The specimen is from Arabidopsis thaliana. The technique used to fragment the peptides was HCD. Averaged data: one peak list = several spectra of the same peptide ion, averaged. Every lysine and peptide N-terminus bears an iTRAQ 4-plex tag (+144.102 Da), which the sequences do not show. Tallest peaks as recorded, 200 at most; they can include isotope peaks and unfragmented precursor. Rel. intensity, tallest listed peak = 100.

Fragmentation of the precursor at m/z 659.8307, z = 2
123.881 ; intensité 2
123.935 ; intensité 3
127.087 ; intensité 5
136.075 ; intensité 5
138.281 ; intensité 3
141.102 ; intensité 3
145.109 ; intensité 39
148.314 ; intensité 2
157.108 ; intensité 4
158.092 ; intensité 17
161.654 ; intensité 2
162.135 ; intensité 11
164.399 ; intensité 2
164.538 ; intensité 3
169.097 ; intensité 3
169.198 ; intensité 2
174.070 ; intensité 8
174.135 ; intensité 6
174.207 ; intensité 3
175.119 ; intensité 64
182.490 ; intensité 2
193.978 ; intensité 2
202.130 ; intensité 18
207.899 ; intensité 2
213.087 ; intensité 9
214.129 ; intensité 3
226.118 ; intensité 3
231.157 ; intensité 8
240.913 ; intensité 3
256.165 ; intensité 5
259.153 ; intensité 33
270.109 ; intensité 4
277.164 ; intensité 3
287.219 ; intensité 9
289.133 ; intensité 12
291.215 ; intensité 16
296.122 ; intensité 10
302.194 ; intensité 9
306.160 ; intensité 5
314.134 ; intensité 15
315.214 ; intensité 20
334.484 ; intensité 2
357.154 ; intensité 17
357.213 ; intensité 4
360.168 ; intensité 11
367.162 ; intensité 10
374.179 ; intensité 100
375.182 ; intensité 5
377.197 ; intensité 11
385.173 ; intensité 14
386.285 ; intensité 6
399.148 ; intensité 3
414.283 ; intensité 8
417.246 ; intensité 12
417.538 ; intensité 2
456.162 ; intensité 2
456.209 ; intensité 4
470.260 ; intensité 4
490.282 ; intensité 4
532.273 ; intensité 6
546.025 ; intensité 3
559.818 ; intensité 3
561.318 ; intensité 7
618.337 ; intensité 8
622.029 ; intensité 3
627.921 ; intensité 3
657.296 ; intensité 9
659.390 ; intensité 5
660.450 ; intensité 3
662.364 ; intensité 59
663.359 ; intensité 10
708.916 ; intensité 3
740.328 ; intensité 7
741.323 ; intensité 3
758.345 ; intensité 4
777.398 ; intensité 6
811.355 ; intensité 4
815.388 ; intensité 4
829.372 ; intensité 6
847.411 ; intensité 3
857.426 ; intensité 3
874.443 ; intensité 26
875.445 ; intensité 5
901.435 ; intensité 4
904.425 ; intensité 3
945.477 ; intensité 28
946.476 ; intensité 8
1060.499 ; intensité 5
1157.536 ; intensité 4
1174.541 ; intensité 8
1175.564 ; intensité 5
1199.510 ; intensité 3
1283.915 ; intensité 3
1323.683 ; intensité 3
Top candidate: NDAPDTAIAMR
Conf.: 99%
Not ruled out: none in contention
Theoretical neutral mass: 1317.6469 Da; Share of listed intensity explained: 67%; Backbone bonds with an ion: 10 of 10; From protein: Phosphoglucan, water dikinase, chloroplastic (GWD3, Q6ZY51); Location: 506-516
Explained peaks: {"141.102": "AP-CO internal", "145.109": "whole tag", "157.108": "y1-H2O+", "158.092": "y1-NH3+", "169.097": "AP internal", "175.119": "y1+", "213.087": "PD internal", "231.157": "a1+", "256.165": "AIA internal", "259.153": "b1+", "289.133": "y2-NH3+", "296.122": "PDT-H2O internal", "306.160": "y2+", "314.134": "PDT internal", "357.154": "b2-NH3+", "357.213": "TAIA internal", "360.168": "y3-NH3+", "374.179": "b2+", "375.182": "b2+ isotope", "377.197": "y3+", "385.173": "APDT internal", "399.148": "DAPD internal", "490.282": "y4+", "561.318": "y5+", "657.296": "b5+", "662.364": "y6+", "663.359": "y6+ isotope", "740.328": "b6-H2O+", "741.323": "b6-H2O+ isotope", "758.345": "b6+", "777.398": "y7+", "829.372": "b7+", "857.426": "y8-NH3+", "874.443": "y8+", "875.445": "y8+ isotope", "945.477": "y9+", "946.476": "y9+ isotope", "1060.499": "y10+"}